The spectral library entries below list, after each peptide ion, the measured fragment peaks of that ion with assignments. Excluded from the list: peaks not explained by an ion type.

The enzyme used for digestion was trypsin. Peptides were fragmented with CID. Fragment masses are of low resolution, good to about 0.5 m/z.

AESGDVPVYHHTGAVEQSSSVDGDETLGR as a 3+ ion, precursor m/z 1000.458
559.33/53 [b6],
575.43/65 [y5],
747.43/268 [y7],
761.09/113 [b15++],
847.66/74 [y24+++],
862.52/146 [y8],
889.70/146 [b17++],
924.14/97 [b18-H2O++],
933.03/89 [b18++],
933.90/152 [y27+++],
961.63/106 [y9],
962.56/53 [y9 isotope],
976.83/122 [b19++],
1041.80/60 [y20++],
1048.64/112 [y10],
1060.78/61 [b21-H2O++],
1069.90/63 [b21++],
1123.41/99 [y21++],
1127.46/210 [b22++],
1135.72/125 [y11],
1221.38/1000 [y23++],
1270.59/107 [y24++],
1400.50/223 [y27++],
1479.74/60 [y14]
Chance of being right: 0.99